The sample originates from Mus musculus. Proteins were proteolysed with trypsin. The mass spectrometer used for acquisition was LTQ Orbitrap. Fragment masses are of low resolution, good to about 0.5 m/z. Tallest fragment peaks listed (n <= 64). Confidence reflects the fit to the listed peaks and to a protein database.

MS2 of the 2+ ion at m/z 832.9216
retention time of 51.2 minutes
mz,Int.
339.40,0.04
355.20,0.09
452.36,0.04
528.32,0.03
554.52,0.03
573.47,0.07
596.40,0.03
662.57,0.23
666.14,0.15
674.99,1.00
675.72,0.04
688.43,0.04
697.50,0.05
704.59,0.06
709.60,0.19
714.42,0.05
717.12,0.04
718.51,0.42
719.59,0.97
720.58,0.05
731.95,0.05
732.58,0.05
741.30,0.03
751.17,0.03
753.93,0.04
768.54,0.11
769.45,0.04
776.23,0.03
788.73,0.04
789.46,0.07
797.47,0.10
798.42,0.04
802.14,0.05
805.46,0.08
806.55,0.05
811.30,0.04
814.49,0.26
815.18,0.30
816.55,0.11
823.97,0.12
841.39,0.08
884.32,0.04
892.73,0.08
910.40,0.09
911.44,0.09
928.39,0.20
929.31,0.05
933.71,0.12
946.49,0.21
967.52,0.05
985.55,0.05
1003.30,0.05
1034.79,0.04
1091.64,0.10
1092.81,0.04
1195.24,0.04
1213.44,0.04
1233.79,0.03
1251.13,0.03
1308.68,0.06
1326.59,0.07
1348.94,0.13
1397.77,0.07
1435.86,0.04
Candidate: NDSPC(cam)GTTIGPILASR(+6) 99%
Calculated monoisotopic mass: 1663.8295 Da
Precursor error: -0.5 ppm
Explained intensity: 64%
Measured neutral mass: 1663.829 Da
Order not shown by the fragments: N1-D2, P4-C5, T8-I9, P11-I12, S15-R16
What each peak is: y3 339.40 | y4 452.36 | y6 662.57 | y13-H2O^2 666.14 | y13^2 674.99 | y14-H2O^2 709.60 | b7-H2O 714.42 | y14^2 718.51 | y7 719.59 | y7 isotope 720.58 | a8 805.46 | precursor-H2O^2 823.97 | b9-H2O 928.39 | b9-H2O isotope 929.31 | y9 933.71 | b9 946.49 | b10-H2O 985.55 | y10 1034.79 | y11 1091.64 | y11 isotope 1092.81 | y12-H2O 1233.79 | b13-H2O 1308.68 | y13 1348.94 | b14 1397.77 | y14 1435.86